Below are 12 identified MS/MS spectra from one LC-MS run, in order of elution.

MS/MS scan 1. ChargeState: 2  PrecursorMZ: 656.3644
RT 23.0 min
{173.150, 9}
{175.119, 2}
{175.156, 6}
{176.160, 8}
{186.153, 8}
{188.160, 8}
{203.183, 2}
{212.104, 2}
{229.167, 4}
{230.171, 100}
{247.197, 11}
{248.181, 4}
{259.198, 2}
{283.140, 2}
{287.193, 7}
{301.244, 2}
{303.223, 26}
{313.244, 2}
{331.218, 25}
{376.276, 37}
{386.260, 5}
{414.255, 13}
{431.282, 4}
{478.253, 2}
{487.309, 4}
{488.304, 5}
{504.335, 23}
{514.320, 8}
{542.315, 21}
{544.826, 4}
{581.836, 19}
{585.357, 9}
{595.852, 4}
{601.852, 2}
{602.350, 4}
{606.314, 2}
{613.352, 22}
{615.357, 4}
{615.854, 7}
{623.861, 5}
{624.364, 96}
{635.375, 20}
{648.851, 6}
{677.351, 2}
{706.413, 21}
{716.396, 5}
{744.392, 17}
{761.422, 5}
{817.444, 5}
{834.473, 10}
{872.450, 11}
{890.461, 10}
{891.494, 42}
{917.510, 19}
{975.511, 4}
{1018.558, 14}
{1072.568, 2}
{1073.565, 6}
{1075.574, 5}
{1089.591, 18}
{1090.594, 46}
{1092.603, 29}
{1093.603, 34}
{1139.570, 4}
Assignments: 230.171: whole tag, 303.223: a1, 331.218: b1, 376.276: y1, 414.255: b2-CH4SO, 478.253: b2, 487.309: y2-NH3, 504.335: y2, 542.315: b3-CH4SO, 606.314: b3, 613.352: b4-CH4SO, 624.364: p-CH4SO^2+, 635.375: y3, 677.351: b4, 706.413: y4, 744.392: b5-CH4SO, 817.444: y5-NH3, 834.473: y5, 872.450: b6-CH4SO, 917.510: y6-CH4SO
Candidates, best first: {"[TMT6plex]-TM[Oxidation]QAMQK[TMT6plex]": "99%"}
Cleavages seen: 6 of 6
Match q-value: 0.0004
Measured neutral mass: 1310.714 Da
Order not fixed by the main ion series: none

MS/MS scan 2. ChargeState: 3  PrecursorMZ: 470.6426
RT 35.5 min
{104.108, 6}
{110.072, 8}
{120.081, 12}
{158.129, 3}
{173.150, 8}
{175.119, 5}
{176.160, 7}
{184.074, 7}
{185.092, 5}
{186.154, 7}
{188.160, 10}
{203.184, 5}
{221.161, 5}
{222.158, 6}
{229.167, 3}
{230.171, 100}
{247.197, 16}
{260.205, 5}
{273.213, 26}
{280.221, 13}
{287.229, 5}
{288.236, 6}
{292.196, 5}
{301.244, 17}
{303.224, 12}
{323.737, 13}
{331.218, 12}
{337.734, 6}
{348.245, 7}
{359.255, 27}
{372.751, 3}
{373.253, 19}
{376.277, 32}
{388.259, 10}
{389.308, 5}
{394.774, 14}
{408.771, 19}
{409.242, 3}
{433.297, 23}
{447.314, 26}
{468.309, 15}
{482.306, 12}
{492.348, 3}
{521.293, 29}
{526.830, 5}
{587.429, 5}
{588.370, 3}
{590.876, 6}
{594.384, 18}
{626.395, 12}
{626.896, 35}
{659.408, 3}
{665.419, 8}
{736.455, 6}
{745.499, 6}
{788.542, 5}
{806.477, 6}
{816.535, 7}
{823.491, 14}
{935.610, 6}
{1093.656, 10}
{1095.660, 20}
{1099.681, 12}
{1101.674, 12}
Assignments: 120.081: imm(F), 230.171: whole tag, 337.734: b2^2+, 373.253: b3^2+, 376.277: y1, 408.771: b4^2+, 447.314: y2, 482.306: b5^2+, 587.429: b1, 594.384: y3, 665.419: y4, 736.455: y5, 745.499: b3, 788.542: a4, 816.535: b4, 823.491: y6
Candidates, best first: {"[TMT6plex]-K[TMT6plex]SAAFAK[TMT6plex]": "99%"}
Cleavages seen: 6 of 6
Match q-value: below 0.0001
Measured neutral mass: 1408.906 Da
Order not fixed by the main ion series: none

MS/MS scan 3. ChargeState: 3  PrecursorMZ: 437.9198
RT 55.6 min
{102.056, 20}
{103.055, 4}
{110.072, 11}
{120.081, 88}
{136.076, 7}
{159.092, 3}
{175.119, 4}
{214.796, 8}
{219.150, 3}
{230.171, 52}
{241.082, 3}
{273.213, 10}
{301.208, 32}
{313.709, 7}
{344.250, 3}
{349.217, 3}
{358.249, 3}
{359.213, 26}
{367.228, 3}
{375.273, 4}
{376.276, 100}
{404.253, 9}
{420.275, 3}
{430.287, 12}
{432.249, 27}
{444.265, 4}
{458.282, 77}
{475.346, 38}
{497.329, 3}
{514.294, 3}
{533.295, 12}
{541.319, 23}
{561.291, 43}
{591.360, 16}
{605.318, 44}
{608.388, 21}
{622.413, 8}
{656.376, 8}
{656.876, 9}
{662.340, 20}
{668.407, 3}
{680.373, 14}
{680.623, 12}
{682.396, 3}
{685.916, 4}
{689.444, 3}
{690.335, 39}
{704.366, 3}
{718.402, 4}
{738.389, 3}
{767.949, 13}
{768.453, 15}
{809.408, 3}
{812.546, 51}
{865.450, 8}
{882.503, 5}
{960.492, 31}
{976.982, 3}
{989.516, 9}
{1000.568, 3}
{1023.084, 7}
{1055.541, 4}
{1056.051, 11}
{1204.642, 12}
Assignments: 102.056: imm(E), 120.081: imm(F), 230.171: whole tag, 273.213: a1, 301.208: b1, 367.228: y4-H2O^2+, 376.276: y1, 404.253: a2, 432.249: b2, 475.346: y2, 533.295: a3, 561.291: b3, 622.413: y3, 656.376: p^2+, 656.876: p^2+ iso1, 662.340: a4, 690.335: b4
Candidates, best first: {"[TMT6plex]-AMEEFVK[TMT6plex]": "98%"}
Cleavages seen: 6 of 6
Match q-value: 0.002
Measured neutral mass: 1310.738 Da
Order not fixed by the main ion series: none

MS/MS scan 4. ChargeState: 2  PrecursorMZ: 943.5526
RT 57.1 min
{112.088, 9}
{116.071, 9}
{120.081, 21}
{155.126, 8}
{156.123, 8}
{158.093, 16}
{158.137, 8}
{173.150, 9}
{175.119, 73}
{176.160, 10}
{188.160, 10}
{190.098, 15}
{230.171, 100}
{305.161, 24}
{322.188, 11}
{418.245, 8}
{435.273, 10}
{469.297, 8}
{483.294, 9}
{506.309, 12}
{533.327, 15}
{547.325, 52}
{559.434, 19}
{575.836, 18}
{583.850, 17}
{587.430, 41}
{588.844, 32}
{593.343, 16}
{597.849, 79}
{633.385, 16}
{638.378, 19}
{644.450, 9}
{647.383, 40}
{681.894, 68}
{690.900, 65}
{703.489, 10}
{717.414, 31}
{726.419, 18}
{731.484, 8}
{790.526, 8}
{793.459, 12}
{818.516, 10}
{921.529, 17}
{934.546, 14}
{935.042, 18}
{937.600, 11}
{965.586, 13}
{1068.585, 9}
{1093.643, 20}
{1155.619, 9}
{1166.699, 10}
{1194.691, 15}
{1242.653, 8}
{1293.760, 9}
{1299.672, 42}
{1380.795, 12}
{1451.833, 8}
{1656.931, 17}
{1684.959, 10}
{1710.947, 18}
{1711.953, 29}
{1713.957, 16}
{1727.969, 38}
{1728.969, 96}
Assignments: 112.088: imm(R-NH3), 120.081: imm(F), 158.093: y1-NH3, 175.119: y1, 230.171: whole tag, 305.161: y2-NH3, 322.188: y2, 418.245: y3-NH3, 435.273: y3, 506.309: y4, 547.325: b6^2+, 559.434: a1, 587.430: b1, 588.844: b7-H2O^2+, 593.343: y5, 597.849: b7^2+, 638.378: b8-H2O^2+, 644.450: b2, 647.383: b8^2+, 681.894: b9-H2O^2+, 690.900: b9^2+, 703.489: a3, 717.414: b10-H2O^2+, 726.419: b10^2+, 731.484: b3, 790.526: a4, 793.459: y7, 818.516: b4, 934.546: p-H2O^2+, 935.042: p-NH3^2+, 965.586: b5, 1068.585: y9, 1093.643: b6, 1155.619: y10, 1166.699: a7, 1194.691: b7, 1242.653: y11, 1293.760: b8, 1299.672: y12, 1380.795: b9, 1451.833: b10
Candidates, best first: {"[TMT6plex]-K[TMT6plex]GSSFQTVSALFR": "99%"}
Cleavages seen: 12 of 12
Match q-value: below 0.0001
Measured neutral mass: 1885.091 Da
Order not fixed by the main ion series: none

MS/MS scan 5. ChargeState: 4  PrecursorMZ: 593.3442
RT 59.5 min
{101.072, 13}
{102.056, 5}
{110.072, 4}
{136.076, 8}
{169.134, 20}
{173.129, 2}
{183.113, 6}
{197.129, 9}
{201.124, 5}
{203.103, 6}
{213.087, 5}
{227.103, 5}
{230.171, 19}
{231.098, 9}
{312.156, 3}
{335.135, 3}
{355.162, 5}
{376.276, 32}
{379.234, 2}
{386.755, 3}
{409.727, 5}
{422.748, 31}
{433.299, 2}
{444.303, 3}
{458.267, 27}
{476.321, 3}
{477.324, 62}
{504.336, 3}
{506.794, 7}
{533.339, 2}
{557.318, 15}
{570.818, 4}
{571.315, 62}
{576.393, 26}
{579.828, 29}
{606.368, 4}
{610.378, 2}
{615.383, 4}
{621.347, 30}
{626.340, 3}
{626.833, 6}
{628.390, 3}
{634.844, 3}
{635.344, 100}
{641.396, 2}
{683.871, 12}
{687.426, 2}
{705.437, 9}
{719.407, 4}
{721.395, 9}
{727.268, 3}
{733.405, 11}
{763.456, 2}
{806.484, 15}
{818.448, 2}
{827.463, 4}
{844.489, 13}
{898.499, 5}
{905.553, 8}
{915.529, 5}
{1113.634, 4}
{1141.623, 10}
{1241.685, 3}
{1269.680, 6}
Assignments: 101.072: imm(Q), 102.056: imm(E), 169.134: int VP-CO, 173.129: int VT-CO, 183.113: int VT-H2O, 197.129: int VP, 201.124: int VT, 203.103: int TE-CO, 213.087: int PD, 227.103: int PE, 230.171: whole tag, 231.098: int TE, 312.156: int VPD, 355.162: int PEQ, 376.276: y1, 422.748: b5^2+, 458.267: b6^2+, 477.324: y2, 506.794: b7^2+, 533.339: b2, 571.315: b8^2+, 576.393: y3, 606.368: y9-H2O^2+, 615.383: b3-NH3, 626.340: b9-H2O^2+, 626.833: b9-NH3^2+, 635.344: b9^2+, 683.871: b10^2+, 687.426: y4-H2O, 705.437: y4, 719.407: y11-H2O^2+, 733.405: b11^2+, 806.484: y5, 827.463: b5-NH3, 844.489: b5, 898.499: b6-NH3, 905.553: y6, 915.529: b6, 1113.634: a8, 1141.623: b8, 1241.685: a9, 1269.680: b9
Candidates, best first: {"[TMT6plex]-FRVPDAPEQPVVTEVTK[TMT6plex]": "99%"}
Cleavages seen: 13 of 16
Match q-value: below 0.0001
Measured neutral mass: 2369.348 Da
Order not fixed by the main ion series: F1-R2, V3-D5

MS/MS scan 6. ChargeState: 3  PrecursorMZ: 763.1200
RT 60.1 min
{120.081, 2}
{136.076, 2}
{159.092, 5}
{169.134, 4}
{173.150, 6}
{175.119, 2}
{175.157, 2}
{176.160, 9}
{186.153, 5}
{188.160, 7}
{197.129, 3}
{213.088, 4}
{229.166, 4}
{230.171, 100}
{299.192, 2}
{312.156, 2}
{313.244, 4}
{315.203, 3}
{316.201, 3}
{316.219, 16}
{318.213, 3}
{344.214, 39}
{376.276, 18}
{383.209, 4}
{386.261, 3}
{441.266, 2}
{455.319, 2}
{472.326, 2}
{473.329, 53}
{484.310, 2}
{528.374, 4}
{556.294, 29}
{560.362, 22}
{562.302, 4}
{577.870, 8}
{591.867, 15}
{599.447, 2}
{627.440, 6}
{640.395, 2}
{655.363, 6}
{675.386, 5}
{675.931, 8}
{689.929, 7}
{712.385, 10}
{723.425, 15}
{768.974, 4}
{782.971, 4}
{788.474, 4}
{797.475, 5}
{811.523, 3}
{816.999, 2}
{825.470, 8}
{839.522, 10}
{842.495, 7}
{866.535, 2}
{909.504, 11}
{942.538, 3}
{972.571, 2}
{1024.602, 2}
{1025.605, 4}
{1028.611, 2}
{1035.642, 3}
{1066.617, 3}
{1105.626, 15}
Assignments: 136.076: imm(Y), 159.092: imm(W), 169.134: int PV-CO, 197.129: int PV, 213.088: int PD, 230.171: whole tag, 312.156: int PDV, 316.219: a1, 344.214: b1, 376.276: y1, 383.209: int PVW, 441.266: b2, 455.319: y2-H2O, 473.329: y2, 528.374: int GLK[TMT6plex], 556.294: b3, 560.362: y3, 591.867: b7^2+, 627.440: int VGLK[TMT6plex], 640.395: b8^2+, 655.363: b4, 689.929: b9^2+, 712.385: b5, 723.425: y4, 782.971: b10^2+, 797.475: a6, 816.999: y10^2+, 825.470: b6, 839.522: int PDVGLK[TMT6plex], 866.535: y11^2+, 909.504: y5, 972.571: y13^2+, 1105.626: y7
Candidates, best first: {"[TMT6plex]-NPDVGLK[TMT6plex]PVWYSPK[TMT6plex]": "99%"}
Cleavages seen: 13 of 13
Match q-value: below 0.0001
Measured neutral mass: 2286.338 Da
Order not fixed by the main ion series: none

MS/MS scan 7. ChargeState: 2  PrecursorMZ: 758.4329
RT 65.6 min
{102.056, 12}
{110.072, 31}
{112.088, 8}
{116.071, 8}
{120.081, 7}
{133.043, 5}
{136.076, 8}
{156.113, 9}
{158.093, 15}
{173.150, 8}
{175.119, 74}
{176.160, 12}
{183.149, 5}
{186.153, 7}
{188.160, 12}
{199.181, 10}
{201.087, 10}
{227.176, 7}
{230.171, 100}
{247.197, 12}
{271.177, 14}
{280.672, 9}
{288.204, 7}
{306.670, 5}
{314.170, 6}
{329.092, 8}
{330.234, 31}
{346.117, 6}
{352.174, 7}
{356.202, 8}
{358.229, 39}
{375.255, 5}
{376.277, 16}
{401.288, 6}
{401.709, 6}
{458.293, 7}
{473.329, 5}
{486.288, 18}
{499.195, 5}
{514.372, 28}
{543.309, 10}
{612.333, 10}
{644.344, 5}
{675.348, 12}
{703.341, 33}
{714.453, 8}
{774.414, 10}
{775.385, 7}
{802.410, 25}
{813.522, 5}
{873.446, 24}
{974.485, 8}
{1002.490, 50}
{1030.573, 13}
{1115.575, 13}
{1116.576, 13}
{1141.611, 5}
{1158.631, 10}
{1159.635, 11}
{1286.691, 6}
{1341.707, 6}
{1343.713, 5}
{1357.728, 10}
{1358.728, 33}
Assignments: 102.056: imm(E), 112.088: imm(R-NH3), 133.043: imm(C(cam)), 158.093: y1-NH3, 175.119: y1, 199.181: int LL-CO, 201.087: int AE, 227.176: int LL, 230.171: whole tag, 271.177: y2-NH3, 288.204: y2, 314.170: int AEL, 330.234: a1, 346.117: int QGC[Carbamidomethyl], 358.229: b1, 401.288: y3, 458.293: a2, 486.288: b2, 514.372: y4, 543.309: b3, 675.348: a4, 703.341: b4, 714.453: y6, 774.414: a5, 802.410: b5, 813.522: y7, 873.446: b6, 1002.490: b7, 1030.573: y9, 1115.575: b8, 1116.576: b8 iso1, 1141.611: y10-NH3, 1158.631: y10, 1159.635: y10 iso1
Candidates, best first: {"[TMT6plex]-QQGC[Carbamidomethyl]VAELLLR": "99%"}
Cleavages seen: 10 of 10
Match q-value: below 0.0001
Measured neutral mass: 1514.851 Da
Order not fixed by the main ion series: none

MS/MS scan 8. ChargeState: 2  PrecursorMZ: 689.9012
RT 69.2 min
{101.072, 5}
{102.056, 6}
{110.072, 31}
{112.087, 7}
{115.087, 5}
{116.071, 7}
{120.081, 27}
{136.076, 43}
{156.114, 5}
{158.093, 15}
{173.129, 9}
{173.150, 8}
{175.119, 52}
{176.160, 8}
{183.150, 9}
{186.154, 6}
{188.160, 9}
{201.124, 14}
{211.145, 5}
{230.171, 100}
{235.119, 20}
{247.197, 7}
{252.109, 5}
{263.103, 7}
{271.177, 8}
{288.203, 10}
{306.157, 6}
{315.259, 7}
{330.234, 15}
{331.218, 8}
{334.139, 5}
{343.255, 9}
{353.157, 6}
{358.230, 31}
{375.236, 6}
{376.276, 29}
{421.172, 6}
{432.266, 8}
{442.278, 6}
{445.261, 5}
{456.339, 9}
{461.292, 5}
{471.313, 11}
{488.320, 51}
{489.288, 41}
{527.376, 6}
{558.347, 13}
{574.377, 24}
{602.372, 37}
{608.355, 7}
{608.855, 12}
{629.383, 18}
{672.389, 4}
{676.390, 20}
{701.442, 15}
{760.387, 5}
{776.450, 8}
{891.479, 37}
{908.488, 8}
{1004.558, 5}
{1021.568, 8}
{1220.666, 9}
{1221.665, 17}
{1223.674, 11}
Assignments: 101.072: imm(Q), 112.087: imm(R-NH3), 120.081: imm(F), 158.093: y1-NH3, 175.119: y1, 230.171: whole tag, 271.177: y2-NH3, 288.203: y2, 330.234: a1, 334.139: int AFD, 358.230: b1, 375.236: y3, 421.172: int SAFD, 471.313: b2, 488.320: y4, 558.347: b3, 629.383: b4, 776.450: b5, 891.479: b6, 908.488: y8, 1004.558: b7, 1021.568: y9
Candidates, best first: {"[TMT6plex]-QLSAFDISLR": "99%"}
Cleavages seen: 9 of 9
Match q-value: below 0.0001
Measured neutral mass: 1377.788 Da
Order not fixed by the main ion series: none

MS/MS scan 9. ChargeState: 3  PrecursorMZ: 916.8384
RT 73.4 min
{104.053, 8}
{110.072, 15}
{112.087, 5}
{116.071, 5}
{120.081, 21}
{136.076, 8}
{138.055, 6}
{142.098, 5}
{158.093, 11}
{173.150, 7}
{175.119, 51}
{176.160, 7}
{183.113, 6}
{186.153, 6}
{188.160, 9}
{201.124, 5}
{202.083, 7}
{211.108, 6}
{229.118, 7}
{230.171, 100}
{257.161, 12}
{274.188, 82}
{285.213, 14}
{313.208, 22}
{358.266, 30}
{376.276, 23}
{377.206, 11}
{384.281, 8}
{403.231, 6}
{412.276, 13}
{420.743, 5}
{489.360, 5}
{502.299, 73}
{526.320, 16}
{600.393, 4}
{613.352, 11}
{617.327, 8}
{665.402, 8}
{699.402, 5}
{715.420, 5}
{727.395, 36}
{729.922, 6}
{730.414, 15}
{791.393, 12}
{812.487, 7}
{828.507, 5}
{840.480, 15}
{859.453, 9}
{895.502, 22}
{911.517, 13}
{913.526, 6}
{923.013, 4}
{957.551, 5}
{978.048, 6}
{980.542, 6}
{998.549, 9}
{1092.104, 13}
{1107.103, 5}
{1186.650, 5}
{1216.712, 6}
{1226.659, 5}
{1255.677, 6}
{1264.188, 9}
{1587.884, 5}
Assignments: 104.053: imm(M), 112.087: imm(R-NH3), 158.093: y1-NH3, 175.119: y1, 230.171: whole tag, 257.161: y2-NH3, 274.188: y2, 377.206: b1, 403.231: y3, 412.276: b2-CH4SO, 502.299: y4, 526.320: b3-CH4SO, 600.393: int ELK[TMT6plex], 613.352: b4-CH4SO, 617.327: y5, 665.402: y9^2+, 715.420: int K[TMT6plex]EID, 727.395: b5-CH4SO, 729.922: y10^2+, 730.414: y6, 791.393: b5, 840.480: b6-CH4SO, 859.453: y7, 895.502: p-CH4SO^3+, 911.517: b7-CH4SO, 923.013: y14^2+, 998.549: b8-CH4SO, 1186.650: y19^2+, 1216.712: y8, 1226.659: b10-CH4SO, 1587.884: y11
Candidates, best first: {"[TMT6plex]-M[Oxidation]VNSNLASVEELK[TMT6plex]EIDVEVR": "99%"}
Cleavages seen: 14 of 19
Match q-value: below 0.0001
Measured neutral mass: 2747.493 Da
Order not fixed by the main ion series: V2-N5, A7-V9

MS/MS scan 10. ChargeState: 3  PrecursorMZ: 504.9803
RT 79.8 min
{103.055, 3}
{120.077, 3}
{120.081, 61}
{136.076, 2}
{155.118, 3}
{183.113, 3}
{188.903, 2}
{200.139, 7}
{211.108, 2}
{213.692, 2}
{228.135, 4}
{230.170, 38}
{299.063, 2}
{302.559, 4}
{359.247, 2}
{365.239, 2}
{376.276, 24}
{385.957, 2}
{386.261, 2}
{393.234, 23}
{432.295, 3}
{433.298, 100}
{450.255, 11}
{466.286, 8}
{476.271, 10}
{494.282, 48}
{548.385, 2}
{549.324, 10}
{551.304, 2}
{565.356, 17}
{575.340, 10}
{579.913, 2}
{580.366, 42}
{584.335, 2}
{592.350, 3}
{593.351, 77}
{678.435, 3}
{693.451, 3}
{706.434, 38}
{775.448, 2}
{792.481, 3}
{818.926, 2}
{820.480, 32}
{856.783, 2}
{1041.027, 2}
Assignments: 120.081: imm(F), 136.076: imm(Y), 200.139: int IN-CO, 228.135: int IN, 230.170: whole tag, 359.247: y1-NH3, 365.239: a1, 376.276: y1, 393.234: b1, 433.298: y2, 466.286: a2, 476.271: b2-H2O, 494.282: b2, 565.356: a3, 575.340: b3-H2O, 580.366: y3, 593.351: b3, 678.435: a4, 693.451: y4, 706.434: b4, 792.481: a5, 820.480: b5
Candidates, best first: {"[TMT6plex]-YTVINLFGK[TMT6plex]": "99%"}
Cleavages seen: 8 of 8
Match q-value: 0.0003
Measured neutral mass: 1511.919 Da
Order not fixed by the main ion series: none

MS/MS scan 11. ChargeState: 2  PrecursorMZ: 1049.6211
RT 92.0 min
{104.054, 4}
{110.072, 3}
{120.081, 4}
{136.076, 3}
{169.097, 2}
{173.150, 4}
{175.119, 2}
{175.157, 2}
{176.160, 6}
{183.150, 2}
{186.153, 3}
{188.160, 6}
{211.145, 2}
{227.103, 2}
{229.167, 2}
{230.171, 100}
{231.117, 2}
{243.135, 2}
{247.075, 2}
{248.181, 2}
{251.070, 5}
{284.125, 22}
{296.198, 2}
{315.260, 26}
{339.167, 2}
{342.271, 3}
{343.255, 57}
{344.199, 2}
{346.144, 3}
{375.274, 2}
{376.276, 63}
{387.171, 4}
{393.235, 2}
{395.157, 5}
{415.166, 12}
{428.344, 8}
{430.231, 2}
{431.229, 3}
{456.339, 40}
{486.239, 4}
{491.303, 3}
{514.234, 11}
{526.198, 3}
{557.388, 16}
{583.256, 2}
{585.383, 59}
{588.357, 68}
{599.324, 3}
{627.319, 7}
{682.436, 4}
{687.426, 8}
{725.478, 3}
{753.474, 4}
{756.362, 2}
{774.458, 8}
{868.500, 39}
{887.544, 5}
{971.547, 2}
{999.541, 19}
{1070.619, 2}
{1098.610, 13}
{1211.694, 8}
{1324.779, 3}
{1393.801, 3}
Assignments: 104.054: imm(M), 169.097: int PA, 227.103: int EP, 230.171: whole tag, 231.117: int MV, 243.135: int LE, 247.075: int DM, 284.125: int PAD, 315.260: a1, 343.255: b1, 344.199: int MVL, 346.144: int DMV, 376.276: y1, 415.166: int PADM, 428.344: a2, 456.339: b2, 491.303: y2, 514.234: int PADMV, 557.388: a3, 585.383: b3, 588.357: y3, 627.319: int PADMVL, 682.436: b4, 687.426: y4, 725.478: a5, 753.474: b5, 774.458: y5, 868.500: b6, 887.544: y6, 971.547: a7, 999.541: b7, 1070.619: a8, 1098.610: b8, 1211.694: b9, 1324.779: b10, 1393.801: b11-H2O
Candidates, best first: {"[TMT6plex]-LLEPADMVLLSVPDK[TMT6plex]": "99%"}
Cleavages seen: 14 of 14
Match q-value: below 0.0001
Measured neutral mass: 2097.228 Da
Order not fixed by the main ion series: none

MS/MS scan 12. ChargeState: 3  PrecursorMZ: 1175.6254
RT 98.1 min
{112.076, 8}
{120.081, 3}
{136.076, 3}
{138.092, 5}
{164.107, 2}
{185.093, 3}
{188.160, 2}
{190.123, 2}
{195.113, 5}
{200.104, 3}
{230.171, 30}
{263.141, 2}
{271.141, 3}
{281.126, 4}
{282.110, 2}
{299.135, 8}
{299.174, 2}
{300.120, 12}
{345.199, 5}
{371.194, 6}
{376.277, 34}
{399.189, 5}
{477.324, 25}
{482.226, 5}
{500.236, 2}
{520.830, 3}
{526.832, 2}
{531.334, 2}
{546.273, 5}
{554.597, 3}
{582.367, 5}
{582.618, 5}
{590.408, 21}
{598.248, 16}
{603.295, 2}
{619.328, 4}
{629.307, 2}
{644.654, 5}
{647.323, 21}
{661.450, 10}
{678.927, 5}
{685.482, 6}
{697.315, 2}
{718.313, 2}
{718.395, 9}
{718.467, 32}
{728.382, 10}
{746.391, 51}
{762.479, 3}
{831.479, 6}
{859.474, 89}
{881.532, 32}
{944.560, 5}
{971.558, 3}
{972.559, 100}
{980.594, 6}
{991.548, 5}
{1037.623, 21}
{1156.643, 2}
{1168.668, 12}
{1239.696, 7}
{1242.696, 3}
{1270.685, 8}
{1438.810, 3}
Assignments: 136.076: imm(Y), 185.093: int PS, 200.104: int AQ, 230.171: whole tag, 263.141: int VY, 271.141: int AQA, 281.126: int PSN-H2O, 282.110: int PSD-H2O, 299.135: int PSN, 299.174: int VAQ, 300.120: int PSD, 345.199: b1, 376.277: y1, 399.189: int PSDV, 477.324: y2, 500.236: int PSDVT, 546.273: b3, 590.408: y3, 598.248: int PSNPSD, 619.328: a4, 629.307: b4-H2O, 647.323: b4, 661.450: y4, 718.395: a5, 718.467: y5, 728.382: b5-H2O, 746.391: b5, 831.479: a6, 859.474: b6, 881.532: y6, 944.560: a7, 972.559: b7, 980.594: y7, 1037.623: y8, 1156.643: b9, 1168.668: y9, 1239.696: y10, 1242.696: a10, 1270.685: b10, 1438.810: y12
Candidates, best first: {"[TMT6plex]-DSNTVLLPSNPSDVTSMVAQAMGVYGALTK[TMT6plex]": "99%"}
Cleavages seen: 19 of 29
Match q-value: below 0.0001
Measured neutral mass: 3523.854 Da
Order not fixed by the main ion series: S2-N3, P8-S9, P11-V18, A19-Q20

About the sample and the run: Origin (species): Mus musculus. Gastrocnemius or tibialis anterior lysed in SDC, trypsin digested, TMT 10-plex labeled, high-pH fractionated into 12 fractions; nanoLC (EASY-nLC 1000, C18, 90 min gradient) on Q Exactive HF, HCD. Experimental condition: material: skeletal muscle. Proteins were cut into peptides with trypsin. Analysis was carried out on Q Exactive HF.